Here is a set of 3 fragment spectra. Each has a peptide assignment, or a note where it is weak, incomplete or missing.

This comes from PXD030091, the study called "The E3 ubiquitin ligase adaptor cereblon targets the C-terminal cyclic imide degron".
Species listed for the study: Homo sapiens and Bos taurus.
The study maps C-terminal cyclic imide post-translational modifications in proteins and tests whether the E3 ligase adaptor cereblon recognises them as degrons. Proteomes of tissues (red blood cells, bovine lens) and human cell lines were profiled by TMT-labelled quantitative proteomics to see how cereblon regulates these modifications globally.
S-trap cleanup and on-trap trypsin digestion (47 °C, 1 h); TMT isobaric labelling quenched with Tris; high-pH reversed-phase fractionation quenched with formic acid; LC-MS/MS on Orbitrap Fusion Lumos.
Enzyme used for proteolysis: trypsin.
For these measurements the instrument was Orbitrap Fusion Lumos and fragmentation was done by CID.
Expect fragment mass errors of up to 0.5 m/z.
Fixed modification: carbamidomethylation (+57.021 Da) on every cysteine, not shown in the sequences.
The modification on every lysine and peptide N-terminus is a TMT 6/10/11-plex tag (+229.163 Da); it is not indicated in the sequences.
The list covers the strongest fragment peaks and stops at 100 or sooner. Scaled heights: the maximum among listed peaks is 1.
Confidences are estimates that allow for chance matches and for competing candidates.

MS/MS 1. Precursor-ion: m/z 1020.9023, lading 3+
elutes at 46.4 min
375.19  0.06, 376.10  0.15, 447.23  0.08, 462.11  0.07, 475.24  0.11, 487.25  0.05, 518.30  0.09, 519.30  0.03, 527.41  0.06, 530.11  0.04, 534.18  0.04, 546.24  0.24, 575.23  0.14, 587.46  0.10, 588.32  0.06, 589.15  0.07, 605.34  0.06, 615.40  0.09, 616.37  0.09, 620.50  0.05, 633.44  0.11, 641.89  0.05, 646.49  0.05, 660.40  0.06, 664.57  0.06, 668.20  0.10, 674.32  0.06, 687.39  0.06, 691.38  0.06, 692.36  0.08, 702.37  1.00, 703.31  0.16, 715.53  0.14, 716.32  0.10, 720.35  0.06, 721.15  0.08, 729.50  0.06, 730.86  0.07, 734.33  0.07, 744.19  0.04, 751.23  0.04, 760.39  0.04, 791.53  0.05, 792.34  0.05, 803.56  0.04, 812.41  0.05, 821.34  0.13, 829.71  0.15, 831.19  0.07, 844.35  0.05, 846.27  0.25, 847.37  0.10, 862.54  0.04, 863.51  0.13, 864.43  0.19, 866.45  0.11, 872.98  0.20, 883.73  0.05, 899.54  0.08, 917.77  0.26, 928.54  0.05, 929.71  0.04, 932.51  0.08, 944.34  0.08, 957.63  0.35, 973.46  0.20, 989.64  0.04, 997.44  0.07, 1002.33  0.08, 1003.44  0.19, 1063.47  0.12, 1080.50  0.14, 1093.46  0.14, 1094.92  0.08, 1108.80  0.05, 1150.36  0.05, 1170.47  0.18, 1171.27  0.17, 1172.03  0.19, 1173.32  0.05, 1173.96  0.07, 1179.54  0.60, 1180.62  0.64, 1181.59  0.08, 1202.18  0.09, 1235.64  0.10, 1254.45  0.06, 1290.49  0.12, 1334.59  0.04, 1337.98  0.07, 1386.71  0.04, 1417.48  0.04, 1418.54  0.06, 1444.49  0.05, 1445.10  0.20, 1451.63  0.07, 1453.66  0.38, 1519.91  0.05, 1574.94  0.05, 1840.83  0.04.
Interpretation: KDPSKNQGGGLSSSGAGEGQGPK at M+1 (95%)
Cleavages seen: 8 of 22 | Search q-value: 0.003 | Source protein: Bifunctional glutamate/proline--tRNA ligase (EPRS1, P07814) | Residues the ladder does not order: P3-G9, G10-L11, S12-A16, G19-P22
Annotation: 376.10 -> y1 | 587.46 -> b1 | 674.32 -> a2 | 702.37 -> b2 or y13++ | 715.53 -> y5 | 730.86 -> y14++ | 844.35 -> y6 | 1080.50 -> b16++ | 1108.80 -> b17++ | 1173.32 -> b18++ | 1179.54 -> y21++ | 1290.49 -> y12

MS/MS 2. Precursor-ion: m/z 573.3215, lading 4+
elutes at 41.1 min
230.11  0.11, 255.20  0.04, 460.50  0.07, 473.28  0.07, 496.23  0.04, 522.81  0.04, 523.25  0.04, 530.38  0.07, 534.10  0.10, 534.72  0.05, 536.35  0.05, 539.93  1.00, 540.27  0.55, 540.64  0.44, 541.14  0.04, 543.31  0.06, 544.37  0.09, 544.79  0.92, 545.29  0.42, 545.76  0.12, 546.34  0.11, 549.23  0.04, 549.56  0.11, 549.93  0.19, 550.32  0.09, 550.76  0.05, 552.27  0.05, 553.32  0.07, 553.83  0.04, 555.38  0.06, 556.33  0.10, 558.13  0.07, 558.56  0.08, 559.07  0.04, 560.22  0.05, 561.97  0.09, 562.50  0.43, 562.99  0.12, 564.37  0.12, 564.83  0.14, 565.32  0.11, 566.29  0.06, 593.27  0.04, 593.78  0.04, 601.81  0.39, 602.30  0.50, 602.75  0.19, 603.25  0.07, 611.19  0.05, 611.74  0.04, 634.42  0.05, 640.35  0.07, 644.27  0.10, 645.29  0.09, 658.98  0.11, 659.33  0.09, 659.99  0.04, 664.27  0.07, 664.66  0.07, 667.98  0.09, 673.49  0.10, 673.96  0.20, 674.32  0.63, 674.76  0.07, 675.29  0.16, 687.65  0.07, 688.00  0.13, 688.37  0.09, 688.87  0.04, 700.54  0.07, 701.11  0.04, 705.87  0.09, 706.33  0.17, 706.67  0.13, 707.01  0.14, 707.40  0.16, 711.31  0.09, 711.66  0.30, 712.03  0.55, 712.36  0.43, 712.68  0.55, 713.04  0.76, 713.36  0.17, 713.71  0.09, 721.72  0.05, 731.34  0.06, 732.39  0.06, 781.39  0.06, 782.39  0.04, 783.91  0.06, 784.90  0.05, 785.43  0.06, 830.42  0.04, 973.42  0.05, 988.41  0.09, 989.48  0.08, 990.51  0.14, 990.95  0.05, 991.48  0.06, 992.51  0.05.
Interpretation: no peptide assigned

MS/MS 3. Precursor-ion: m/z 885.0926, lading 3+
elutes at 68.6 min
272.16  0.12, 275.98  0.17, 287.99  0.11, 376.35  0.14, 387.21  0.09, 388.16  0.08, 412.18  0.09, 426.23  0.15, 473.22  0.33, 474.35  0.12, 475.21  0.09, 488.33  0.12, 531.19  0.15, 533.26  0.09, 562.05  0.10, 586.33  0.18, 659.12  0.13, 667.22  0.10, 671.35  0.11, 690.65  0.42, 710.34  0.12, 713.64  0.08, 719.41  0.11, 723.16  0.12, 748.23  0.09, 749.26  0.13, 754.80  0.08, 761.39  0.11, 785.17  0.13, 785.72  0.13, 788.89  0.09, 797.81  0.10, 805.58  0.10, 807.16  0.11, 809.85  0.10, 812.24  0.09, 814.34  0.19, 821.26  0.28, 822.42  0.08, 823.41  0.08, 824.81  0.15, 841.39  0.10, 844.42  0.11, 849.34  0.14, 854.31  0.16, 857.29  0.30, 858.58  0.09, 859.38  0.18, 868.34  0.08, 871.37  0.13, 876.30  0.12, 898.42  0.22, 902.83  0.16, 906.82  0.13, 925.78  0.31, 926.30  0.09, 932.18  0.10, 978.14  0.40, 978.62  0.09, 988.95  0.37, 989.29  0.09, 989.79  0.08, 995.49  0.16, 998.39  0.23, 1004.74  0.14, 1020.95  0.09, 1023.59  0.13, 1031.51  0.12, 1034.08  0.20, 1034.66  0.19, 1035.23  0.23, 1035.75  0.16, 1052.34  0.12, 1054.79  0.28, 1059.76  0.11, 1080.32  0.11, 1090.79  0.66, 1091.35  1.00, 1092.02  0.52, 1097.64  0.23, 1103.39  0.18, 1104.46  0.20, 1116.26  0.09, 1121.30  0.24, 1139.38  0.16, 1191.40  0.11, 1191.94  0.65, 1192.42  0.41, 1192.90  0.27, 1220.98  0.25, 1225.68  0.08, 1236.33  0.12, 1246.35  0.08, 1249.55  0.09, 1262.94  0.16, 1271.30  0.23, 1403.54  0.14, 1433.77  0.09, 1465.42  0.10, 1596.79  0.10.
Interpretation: no confident match